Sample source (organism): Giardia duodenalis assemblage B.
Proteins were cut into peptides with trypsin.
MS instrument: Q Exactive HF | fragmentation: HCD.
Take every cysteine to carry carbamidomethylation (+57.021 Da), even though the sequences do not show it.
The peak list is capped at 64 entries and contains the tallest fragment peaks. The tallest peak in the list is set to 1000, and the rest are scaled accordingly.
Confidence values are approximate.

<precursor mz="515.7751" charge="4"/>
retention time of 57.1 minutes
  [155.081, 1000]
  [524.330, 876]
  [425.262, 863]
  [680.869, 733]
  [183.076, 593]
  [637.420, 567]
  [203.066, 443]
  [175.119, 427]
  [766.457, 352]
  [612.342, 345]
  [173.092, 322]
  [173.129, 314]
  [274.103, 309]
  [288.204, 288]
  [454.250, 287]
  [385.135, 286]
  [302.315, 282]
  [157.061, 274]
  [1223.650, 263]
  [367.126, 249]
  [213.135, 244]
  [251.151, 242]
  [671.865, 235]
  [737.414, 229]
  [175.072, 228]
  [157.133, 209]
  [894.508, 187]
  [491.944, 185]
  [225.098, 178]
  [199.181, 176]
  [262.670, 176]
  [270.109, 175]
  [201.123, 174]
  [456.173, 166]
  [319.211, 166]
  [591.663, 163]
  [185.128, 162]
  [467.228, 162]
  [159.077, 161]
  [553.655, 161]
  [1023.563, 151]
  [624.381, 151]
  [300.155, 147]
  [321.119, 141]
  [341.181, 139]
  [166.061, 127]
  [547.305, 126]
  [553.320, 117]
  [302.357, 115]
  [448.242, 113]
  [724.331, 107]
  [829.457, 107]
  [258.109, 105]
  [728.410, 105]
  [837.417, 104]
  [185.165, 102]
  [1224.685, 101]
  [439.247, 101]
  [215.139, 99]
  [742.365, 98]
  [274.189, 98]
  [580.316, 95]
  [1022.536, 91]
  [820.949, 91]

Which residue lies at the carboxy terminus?
Arginine, symbol R.

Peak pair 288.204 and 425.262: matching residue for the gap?
Gap of 137.058 observed, consistent with residue mass 137.059 for histidine (H).

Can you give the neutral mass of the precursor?
From (m/z − 1.00728) × 4 we get 2059.071 Da.

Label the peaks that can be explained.
175.119 y1
288.204 y2
425.262 y3
213.135 y3 2+
524.330 y4
262.670 y4 2+
637.420 y5
319.211 y5 2+
766.457 y6
894.508 y7
1023.563 y8
612.342 y10 2+
680.869 y11 2+
454.250 y11 3+
737.414 y12 2+
491.944 y12 3+
553.320 y14 3+
591.663 y15 3+
837.417 b8
439.247 y7-NH3 2+
671.865 y11-H2O 2+
728.410 y12-H2O 2+
820.949 y14-NH3 2+
183.076 b2-H2O
270.109 b3-H2O
385.135 b4-H2O
456.173 b5-H2O
173.092 a2
157.133 internal AI-CO
159.077 internal AS
173.129 internal SL-CO
175.072 internal SD-CO
185.128 internal AI
201.123 internal SL
203.066 internal SD
225.098 internal HS
251.151 internal IH
258.109 internal EQ
274.103 internal ASD
300.155 internal DAI
467.228 internal HSLE
553.655 y14 3+ iso1

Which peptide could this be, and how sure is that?
EASDAIIHSLEQELVHLR (0.99)

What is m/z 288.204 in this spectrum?
mz=288.204; ion=y2; description=the last 2 residues (LR), charge 1+